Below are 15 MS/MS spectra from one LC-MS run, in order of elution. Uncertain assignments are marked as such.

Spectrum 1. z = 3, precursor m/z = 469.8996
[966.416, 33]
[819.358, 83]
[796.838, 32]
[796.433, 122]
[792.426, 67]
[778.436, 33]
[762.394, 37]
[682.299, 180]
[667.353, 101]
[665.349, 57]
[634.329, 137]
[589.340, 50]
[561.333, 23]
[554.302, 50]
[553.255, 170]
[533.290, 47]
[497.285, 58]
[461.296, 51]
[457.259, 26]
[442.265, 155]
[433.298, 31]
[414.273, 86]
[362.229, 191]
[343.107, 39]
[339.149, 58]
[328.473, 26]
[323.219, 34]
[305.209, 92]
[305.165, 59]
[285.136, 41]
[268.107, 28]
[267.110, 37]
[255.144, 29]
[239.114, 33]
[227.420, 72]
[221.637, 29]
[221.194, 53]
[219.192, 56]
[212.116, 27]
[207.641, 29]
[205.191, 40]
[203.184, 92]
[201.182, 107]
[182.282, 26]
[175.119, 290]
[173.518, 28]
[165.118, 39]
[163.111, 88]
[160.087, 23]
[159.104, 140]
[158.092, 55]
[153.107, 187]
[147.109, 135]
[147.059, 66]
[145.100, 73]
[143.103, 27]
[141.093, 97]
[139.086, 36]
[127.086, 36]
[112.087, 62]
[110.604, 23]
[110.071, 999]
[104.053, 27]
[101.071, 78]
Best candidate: [iTRAQ8plex]-HFHEGC[Propionamide]FR
Estimated probability: 0.65
What each peak is: 110.071 [imm. H], 112.087 [imm. R-NH3], 158.092 [y1-NH3], 175.119 [y1], 221.637 [b1++], 239.114 [internal HE-CO], 267.110 [internal HE], 285.136 [internal FH], 305.165 [y2-NH3], 414.273 [a1], 442.265 [b1], 553.255 [y4], 589.340 [b2], 682.299 [y5], 819.358 [y6], 966.416 [y7]

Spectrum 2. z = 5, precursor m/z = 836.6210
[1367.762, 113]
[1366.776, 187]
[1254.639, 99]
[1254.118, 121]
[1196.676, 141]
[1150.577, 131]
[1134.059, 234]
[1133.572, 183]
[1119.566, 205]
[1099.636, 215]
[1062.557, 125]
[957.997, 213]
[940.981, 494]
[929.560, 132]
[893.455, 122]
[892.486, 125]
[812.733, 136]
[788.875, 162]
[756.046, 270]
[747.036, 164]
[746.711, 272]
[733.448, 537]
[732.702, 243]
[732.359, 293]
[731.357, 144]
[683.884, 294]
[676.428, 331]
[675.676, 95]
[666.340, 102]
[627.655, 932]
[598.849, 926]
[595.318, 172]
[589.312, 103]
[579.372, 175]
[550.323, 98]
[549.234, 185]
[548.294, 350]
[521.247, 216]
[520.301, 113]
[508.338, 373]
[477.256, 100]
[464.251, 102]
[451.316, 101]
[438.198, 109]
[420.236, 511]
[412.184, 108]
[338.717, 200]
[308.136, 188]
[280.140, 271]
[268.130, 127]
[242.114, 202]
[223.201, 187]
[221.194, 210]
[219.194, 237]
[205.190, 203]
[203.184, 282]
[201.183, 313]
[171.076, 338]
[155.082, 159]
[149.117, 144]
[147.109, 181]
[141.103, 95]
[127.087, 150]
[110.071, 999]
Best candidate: [iTRAQ8plex]-DGAP[Oxidation]GTK[iTRAQ8plex]GDRGENGSP[Oxidation]GAP[Oxidation]GAP[Oxidation]GHP[Oxidation]GPP[Oxidation]GPVGPAGK[iTRAQ8plex]
Estimated probability: 0.30
What each peak is: 110.071 [imm. H], 127.087 [internal GP-CO], 155.082 [internal GP], 171.076 [internal P[Oxidation]G], 242.114 [internal GAP[Oxidation]], 268.130 [internal P[Oxidation]GP], 308.136 [internal P[Oxidation]GH], 338.717 [y4++], 412.184 [internal P[Oxidation]GAP[Oxidation]G], 420.236 [b1], 438.198 [internal P[Oxidation]GPP[Oxidation]G], 451.316 [y1], 464.251 [internal PP[Oxidation]GPV], 477.256 [b2], 508.338 [y2], 520.301 [a3], 548.294 [b3], 550.323 [y9++], 579.372 [y3], 589.312 [b12+++], 598.849 [y10++], 676.428 [y4], 683.884 [y12++], 733.448 [y5], 929.560 [y7], 957.997 [y18++], 1099.636 [y9], 1150.577 [y23++], 1196.676 [y10], 1366.776 [y12]

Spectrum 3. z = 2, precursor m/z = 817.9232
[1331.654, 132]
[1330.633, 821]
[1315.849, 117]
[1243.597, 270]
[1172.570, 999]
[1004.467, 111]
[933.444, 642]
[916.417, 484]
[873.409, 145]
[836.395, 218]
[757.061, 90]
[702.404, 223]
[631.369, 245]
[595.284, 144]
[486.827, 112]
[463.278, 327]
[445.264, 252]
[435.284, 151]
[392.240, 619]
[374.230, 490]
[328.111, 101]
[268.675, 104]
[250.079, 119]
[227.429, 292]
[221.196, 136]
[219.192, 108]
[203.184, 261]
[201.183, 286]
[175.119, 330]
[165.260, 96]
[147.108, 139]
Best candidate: [iTRAQ8plex]-SAPAAPPGSYQER
Estimated probability: 0.99
What each peak is: 175.119 [y1], 392.240 [b1], 435.284 [a2], 445.264 [b2-H2O], 463.278 [b2], 595.284 [y4], 631.369 [b4], 702.404 [b5], 836.395 [y7], 916.417 [y8-NH3], 933.444 [y8], 1004.467 [y9], 1172.570 [y11], 1243.597 [y12]

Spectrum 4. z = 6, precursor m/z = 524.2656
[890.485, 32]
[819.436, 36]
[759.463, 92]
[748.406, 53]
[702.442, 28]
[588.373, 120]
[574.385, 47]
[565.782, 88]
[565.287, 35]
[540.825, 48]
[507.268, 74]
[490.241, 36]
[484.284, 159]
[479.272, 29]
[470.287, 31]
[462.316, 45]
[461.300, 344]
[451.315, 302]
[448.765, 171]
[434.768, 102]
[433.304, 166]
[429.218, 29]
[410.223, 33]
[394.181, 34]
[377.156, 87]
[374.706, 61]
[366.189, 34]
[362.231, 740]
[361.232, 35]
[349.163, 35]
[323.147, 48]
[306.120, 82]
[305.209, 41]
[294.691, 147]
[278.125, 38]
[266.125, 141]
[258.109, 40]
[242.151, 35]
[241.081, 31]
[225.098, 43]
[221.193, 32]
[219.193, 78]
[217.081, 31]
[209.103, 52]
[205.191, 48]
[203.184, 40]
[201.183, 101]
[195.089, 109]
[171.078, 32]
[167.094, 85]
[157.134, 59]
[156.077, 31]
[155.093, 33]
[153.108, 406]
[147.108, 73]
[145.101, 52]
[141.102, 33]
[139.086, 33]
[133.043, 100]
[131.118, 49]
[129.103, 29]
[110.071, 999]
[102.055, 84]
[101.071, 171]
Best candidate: [iTRAQ8plex]-GVLQGHAIQETDDTSHQEAAC[Carbamidomethyl]HK[iTRAQ8plex]
Estimated probability: 0.99
What each peak is: 101.071 [imm. Q], 102.055 [imm. E], 110.071 [imm. H], 133.043 [imm. C(cam)], 167.094 [internal GH-CO], 195.089 [internal GH], 209.103 [internal HA], 217.081 [internal TD], 225.098 [internal SH], 242.151 [internal LQ], 258.109 [internal QE], 266.125 [internal HQ], 294.691 [y2++], 305.209 [intact tag], 323.147 [internal QGH], 362.231 [b1], 366.189 [y3-NH3++], 374.706 [y3++], 394.181 [internal QGHA], 410.223 [y4++], 433.304 [a2], 448.765 [b6++], 451.315 [y1], 461.300 [b2], 484.284 [b7++], 540.825 [b8++], 565.287 [y7-H2O++], 565.782 [y7-NH3++], 574.385 [b3], 588.373 [y2], 702.442 [b4], 748.406 [y3], 759.463 [b5], 819.436 [y4], 890.485 [y5]

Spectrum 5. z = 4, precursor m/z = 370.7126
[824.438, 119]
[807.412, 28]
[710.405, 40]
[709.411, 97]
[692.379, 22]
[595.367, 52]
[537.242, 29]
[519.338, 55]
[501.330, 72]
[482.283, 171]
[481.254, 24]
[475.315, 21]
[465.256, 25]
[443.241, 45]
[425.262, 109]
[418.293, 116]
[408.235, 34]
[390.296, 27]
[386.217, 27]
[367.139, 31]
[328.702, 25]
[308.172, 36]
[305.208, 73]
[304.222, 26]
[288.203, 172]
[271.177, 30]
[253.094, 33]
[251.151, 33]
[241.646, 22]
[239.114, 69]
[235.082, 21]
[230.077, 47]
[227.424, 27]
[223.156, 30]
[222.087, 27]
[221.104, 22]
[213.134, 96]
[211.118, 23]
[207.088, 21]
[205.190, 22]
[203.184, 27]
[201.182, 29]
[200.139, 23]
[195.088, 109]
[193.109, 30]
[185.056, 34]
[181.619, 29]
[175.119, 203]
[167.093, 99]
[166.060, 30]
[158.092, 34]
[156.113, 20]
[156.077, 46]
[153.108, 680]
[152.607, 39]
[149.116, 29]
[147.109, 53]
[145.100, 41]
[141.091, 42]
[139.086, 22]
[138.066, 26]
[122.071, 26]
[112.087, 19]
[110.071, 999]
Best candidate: [iTRAQ8plex]-ITHN[Deamidated]NLGHLR
Estimated probability: 0.98
What each peak is: 110.071 [imm. H], 112.087 [imm. R-NH3], 158.092 [y1-NH3], 167.093 [internal GH-CO], 175.119 [y1], 195.088 [internal GH], 211.118 [internal TH-CO], 213.134 [y3++], 221.104 [internal TH-H2O], 223.156 [internal HL-CO], 230.077 [internal N[Deamidated]N], 239.114 [internal TH], 241.646 [y4++], 251.151 [internal HL], 253.094 [internal HN[Deamidated]], 271.177 [y2-NH3], 288.203 [y2], 308.172 [internal LGH], 328.702 [b3++], 367.139 [internal HN[Deamidated]N], 386.217 [b4++], 408.235 [y3-NH3], 418.293 [b1], 425.262 [y3], 443.241 [b5++], 465.256 [y4-NH3], 481.254 [y8++], 482.283 [y4], 501.330 [b2-H2O], 595.367 [y5], 692.379 [y6-NH3], 709.411 [y6], 807.412 [y7-NH3], 824.438 [y7]

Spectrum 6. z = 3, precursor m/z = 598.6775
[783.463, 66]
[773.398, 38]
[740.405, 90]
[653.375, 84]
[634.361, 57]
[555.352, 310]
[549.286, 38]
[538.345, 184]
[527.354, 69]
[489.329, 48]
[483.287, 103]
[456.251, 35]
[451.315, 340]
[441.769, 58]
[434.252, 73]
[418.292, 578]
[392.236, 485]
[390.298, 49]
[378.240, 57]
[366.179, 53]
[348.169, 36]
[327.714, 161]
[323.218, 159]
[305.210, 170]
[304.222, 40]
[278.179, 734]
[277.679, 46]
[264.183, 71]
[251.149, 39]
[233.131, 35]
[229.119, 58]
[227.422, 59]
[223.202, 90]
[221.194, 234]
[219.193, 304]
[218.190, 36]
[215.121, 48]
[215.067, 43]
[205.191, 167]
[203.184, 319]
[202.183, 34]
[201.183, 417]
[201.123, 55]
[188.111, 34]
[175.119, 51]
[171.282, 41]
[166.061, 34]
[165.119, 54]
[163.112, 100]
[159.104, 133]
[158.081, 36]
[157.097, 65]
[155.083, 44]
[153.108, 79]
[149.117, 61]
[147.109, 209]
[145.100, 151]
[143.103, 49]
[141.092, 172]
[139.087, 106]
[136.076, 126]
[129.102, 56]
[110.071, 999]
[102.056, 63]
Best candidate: [iTRAQ8plex]-LHVEVTASN[Deamidated]SK[iTRAQ8plex]
Estimated probability: 0.99
What each peak is: 102.056 [imm. E], 110.071 [imm. H], 201.123 [internal VT], 229.119 [internal VE], 278.179 [b2++], 305.210 [intact tag], 327.714 [b3++], 390.298 [a1], 392.236 [b4++], 418.292 [b1], 441.769 [b5++], 451.315 [y1], 483.287 [b6-H2O++], 527.354 [a2], 538.345 [y2], 555.352 [b2], 653.375 [y3], 740.405 [y4], 783.463 [b4]

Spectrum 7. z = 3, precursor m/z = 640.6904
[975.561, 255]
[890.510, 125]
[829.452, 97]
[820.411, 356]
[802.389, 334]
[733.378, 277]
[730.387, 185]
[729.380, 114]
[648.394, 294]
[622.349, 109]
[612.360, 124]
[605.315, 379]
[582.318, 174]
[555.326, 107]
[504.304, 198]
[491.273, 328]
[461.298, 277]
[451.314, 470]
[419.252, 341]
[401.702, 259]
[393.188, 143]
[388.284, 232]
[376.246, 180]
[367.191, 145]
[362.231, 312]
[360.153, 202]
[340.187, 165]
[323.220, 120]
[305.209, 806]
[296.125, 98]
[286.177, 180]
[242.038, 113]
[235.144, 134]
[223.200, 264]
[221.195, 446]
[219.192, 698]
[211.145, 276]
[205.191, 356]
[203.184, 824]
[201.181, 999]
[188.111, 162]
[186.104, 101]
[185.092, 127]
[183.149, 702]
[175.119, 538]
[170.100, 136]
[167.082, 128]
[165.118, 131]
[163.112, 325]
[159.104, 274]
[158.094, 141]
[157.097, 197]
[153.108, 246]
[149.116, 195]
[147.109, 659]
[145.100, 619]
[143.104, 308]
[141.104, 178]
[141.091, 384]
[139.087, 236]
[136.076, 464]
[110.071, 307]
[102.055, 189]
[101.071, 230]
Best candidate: [iTRAQ8plex]-GENQSPIELNT[Dehydrated]K[iTRAQ8plex]
Estimated probability: 0.85
What each peak is: 101.071 [imm. Q], 102.055 [imm. E], 305.209 [intact tag], 362.231 [b1], 451.314 [y1], 491.273 [b2], 605.315 [b3], 648.394 [y3], 733.378 [b4], 802.389 [b5-H2O], 820.411 [b5], 890.510 [y5]

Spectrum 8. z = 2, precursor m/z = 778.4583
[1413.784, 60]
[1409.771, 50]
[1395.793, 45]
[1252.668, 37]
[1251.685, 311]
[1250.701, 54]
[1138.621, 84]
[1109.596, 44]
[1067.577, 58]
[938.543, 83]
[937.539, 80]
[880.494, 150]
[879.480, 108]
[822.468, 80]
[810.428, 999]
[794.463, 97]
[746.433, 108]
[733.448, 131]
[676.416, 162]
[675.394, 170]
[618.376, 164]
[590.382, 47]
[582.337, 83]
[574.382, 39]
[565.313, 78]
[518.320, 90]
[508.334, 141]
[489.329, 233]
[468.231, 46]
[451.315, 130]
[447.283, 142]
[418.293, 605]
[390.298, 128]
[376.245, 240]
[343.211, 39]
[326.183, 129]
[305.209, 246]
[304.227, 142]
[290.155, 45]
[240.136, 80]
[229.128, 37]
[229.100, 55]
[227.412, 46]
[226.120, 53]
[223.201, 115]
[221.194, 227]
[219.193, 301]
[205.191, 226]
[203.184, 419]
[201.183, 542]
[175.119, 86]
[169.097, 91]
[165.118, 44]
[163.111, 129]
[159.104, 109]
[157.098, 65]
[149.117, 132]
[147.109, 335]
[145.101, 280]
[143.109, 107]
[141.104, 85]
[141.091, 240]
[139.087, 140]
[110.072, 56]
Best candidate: [iTRAQ8plex]-LAEGFGPAGK[iTRAQ8plex] isolated at M+1
Estimated probability: 0.99
What each peak is: 305.209 [intact tag], 390.298 [a1], 418.293 [b1], 451.315 [y1], 489.329 [b2], 508.334 [y2], 590.382 [a3], 618.376 [b3], 675.394 [b4], 676.416 [y4], 733.448 [y5], 794.463 [a5], 822.468 [b5], 879.480 [b6], 937.539 [y7], 938.543 [y7 isotope]

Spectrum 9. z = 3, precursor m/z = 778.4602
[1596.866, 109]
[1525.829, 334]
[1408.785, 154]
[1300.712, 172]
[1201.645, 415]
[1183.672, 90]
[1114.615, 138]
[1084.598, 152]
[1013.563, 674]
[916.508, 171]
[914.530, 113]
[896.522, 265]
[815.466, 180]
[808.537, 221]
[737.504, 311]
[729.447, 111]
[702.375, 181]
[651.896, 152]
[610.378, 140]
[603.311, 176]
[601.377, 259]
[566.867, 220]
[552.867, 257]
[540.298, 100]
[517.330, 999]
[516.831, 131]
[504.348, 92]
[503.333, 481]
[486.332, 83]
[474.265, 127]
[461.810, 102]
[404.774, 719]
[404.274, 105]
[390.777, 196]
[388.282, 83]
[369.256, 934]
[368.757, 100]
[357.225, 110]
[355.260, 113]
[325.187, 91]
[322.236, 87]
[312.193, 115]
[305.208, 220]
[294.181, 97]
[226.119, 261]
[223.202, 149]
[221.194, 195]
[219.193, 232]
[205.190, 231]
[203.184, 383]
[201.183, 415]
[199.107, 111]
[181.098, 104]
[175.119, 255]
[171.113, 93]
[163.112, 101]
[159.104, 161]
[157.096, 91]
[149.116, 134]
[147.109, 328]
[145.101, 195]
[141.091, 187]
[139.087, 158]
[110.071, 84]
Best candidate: [iTRAQ8plex]-K[iTRAQ8plex]APQVWTPTLVEISR
Estimated probability: 0.40
What each peak is: 175.119 [y1], 305.208 [intact tag], 357.225 [y3-H2O], 369.256 [b1++], 404.774 [b2++], 517.330 [b4++], 540.298 [internal PTLVE], 566.867 [b5++], 737.504 [b1], 808.537 [b2], 896.522 [y8-H2O], 914.530 [y8], 1201.645 [y10], 1300.712 [y11], 1525.829 [y13], 1596.866 [y14]

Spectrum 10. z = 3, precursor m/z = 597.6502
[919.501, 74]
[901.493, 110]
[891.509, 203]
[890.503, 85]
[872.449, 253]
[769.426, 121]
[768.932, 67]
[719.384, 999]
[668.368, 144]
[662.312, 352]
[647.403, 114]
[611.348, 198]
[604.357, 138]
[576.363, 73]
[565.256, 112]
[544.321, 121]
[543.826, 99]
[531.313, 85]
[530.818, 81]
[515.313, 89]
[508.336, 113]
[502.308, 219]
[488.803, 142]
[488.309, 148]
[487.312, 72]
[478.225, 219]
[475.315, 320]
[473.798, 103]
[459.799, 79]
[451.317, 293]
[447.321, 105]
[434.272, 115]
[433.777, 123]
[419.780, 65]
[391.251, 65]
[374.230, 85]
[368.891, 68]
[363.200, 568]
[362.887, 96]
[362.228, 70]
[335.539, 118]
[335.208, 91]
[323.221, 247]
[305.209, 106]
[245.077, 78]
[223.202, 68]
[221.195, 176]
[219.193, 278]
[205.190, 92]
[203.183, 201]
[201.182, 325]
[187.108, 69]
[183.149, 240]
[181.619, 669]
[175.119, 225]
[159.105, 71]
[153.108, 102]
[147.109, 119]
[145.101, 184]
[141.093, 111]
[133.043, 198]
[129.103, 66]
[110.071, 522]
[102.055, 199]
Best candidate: [iTRAQ8plex]-IE[Carbamidomethyl]DVTPIPSDSTR
Estimated probability: 0.50
What each peak is: 175.119 [y1], 363.200 [y3], 478.225 [y4], 565.256 [y5], 576.363 [a2], 604.357 [b2], 662.312 [y6], 719.384 [b3], 872.449 [y8], 891.509 [a5], 901.493 [b5-H2O], 919.501 [b5]

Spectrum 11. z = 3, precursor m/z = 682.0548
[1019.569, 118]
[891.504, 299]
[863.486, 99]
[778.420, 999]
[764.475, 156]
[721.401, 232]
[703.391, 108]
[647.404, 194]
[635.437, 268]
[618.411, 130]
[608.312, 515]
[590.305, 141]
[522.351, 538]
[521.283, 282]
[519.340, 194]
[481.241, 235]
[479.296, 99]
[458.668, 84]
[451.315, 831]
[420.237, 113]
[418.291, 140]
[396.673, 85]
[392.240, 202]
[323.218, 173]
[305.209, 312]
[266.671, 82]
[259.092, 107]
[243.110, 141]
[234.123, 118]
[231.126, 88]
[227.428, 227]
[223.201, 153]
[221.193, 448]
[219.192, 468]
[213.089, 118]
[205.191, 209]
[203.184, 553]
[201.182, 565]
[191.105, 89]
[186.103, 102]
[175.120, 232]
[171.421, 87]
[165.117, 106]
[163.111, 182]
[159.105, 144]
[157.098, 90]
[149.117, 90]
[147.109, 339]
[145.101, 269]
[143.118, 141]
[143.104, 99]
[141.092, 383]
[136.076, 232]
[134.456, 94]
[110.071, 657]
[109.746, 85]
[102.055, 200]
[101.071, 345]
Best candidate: [iTRAQ8plex]-SESIGLQNFEIAK[iTRAQ8plex]
Estimated probability: 0.99
What each peak is: 101.071 [imm. Q], 102.055 [imm. E], 305.209 [intact tag], 392.240 [b1], 451.315 [y1], 521.283 [b2], 522.351 [y2], 590.305 [b3-H2O], 608.312 [b3], 618.411 [y3-NH3], 635.437 [y3], 703.391 [b4-H2O], 721.401 [b4], 764.475 [y4], 778.420 [b5], 891.504 [b6], 1019.569 [b7]

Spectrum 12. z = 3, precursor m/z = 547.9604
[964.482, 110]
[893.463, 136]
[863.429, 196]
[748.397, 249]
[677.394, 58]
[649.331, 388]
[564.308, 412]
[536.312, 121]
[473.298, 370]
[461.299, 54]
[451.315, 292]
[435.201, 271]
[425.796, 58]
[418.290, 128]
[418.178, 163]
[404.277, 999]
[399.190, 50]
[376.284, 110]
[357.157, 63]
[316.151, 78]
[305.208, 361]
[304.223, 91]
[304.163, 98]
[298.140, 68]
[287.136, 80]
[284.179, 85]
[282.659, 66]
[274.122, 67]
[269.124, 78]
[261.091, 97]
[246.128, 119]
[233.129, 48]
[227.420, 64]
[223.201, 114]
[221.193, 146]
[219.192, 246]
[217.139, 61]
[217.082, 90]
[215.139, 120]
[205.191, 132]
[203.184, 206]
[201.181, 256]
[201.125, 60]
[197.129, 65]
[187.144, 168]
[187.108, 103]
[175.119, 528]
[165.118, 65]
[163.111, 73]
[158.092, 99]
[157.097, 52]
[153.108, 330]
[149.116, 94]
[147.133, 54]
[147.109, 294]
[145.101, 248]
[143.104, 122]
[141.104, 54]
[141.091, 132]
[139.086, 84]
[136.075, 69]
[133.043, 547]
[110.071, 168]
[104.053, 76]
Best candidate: [iTRAQ8plex]-VC[Carbamidomethyl]LTDVTIMER isolated at M+1
Estimated probability: 0.99
What each peak is: 104.053 [imm. M], 133.043 [imm. C(cam)], 158.092 [y1-NH3], 175.119 [y1], 287.136 [y2-NH3], 298.140 [internal TDV-H2O], 304.163 [y2], 316.151 [internal TDV], 376.284 [a1], 404.277 [b1], 418.178 [y3-NH3], 435.201 [y3], 536.312 [a2], 564.308 [b2], 649.331 [y5], 677.394 [b3], 748.397 [y6], 863.429 [y7], 893.463 [b5], 964.482 [y8]

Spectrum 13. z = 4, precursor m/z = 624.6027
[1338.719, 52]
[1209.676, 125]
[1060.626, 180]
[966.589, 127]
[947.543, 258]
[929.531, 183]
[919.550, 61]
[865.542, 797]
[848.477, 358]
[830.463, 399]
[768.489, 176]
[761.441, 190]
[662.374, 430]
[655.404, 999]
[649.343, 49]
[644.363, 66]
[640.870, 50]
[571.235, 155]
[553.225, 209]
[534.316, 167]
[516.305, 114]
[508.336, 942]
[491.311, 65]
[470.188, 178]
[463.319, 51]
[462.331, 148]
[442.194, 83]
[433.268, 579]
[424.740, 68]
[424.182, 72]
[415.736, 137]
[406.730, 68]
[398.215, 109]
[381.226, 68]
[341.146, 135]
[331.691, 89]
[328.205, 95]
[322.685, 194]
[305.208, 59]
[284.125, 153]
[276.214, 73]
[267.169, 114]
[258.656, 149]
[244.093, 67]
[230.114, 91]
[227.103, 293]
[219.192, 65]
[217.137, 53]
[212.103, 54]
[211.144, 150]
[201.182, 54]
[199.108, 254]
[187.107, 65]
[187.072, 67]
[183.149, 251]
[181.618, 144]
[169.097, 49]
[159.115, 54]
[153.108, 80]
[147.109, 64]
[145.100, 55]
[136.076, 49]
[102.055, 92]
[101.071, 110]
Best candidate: no confident match

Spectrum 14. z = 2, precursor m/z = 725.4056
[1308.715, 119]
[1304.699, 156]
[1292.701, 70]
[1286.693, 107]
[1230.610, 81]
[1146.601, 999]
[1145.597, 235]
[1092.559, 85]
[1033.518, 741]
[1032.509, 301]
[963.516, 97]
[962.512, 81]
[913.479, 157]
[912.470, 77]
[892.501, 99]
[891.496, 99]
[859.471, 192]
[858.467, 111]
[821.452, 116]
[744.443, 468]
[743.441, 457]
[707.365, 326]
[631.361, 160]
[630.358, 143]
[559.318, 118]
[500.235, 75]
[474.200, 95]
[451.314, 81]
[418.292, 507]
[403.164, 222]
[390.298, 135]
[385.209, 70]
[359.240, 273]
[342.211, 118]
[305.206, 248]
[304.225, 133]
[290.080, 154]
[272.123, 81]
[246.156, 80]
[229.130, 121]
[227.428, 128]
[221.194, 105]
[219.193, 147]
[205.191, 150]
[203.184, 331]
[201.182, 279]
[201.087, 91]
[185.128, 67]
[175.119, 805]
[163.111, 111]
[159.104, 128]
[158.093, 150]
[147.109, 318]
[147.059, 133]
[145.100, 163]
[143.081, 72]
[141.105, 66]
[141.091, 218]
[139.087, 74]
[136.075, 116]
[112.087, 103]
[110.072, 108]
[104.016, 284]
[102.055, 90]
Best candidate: [iTRAQ8plex]-IC[Propionamide]DIAAELAR
Estimated probability: 0.90
What each peak is: 102.055 [imm. E], 112.087 [imm. R-NH3], 158.093 [y1-NH3], 175.119 [y1], 229.130 [y2-NH3], 246.156 [y2], 272.123 [internal AAE], 342.211 [y3-NH3], 359.240 [y3], 385.209 [internal IAAE], 390.298 [a1], 403.164 [internal C[Propionamide]DI], 418.292 [b1], 474.200 [internal C[Propionamide]DIA], 559.318 [y5], 630.358 [y6], 707.365 [b3], 743.441 [y7], 858.467 [y8], 891.496 [b5], 892.501 [b5 isotope], 962.512 [b6], 963.516 [b6 isotope], 1032.509 [y9]

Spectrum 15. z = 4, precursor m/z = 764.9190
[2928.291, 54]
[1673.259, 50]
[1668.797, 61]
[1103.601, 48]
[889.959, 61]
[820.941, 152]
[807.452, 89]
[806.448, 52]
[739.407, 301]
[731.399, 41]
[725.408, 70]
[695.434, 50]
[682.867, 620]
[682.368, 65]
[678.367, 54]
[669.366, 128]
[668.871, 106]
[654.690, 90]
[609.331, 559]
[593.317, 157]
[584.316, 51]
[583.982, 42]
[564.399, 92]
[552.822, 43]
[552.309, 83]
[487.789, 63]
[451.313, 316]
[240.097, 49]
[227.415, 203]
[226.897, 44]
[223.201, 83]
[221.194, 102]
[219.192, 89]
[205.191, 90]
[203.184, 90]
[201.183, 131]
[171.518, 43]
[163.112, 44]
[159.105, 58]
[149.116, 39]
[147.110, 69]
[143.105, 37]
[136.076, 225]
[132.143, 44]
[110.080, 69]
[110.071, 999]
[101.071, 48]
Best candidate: [iTRAQ8plex]-RFPPATENFLYHLAAAEQMLK[iTRAQ8plex] isolated at M+1
Estimated probability: 0.95
What each peak is: 101.071 [imm. Q], 110.071 [imm. H], 136.076 [imm. Y], 451.313 [y1], 487.789 [b6++], 552.309 [b7++], 564.399 [y2], 593.317 [b12+++], 609.331 [b8++], 654.690 [b14+++], 678.367 [b15+++], 682.867 [b9++], 695.434 [y3], 739.407 [b10++], 820.941 [b11++], 1103.601 [b7]

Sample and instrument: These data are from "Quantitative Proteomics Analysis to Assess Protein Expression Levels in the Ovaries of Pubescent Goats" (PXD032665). Sample origin: Capra hircus. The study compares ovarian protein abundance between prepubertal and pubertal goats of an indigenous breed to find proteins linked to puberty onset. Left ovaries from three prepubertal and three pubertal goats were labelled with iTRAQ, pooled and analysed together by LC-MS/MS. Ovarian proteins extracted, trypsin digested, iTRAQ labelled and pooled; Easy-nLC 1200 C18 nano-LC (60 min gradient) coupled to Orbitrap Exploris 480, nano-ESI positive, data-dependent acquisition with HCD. Conditions of this sample: strain: Anhui white goat; material: ovary; itraq mix: prepubertal and pubertal ovaries. Proteins were proteolysed with trypsin.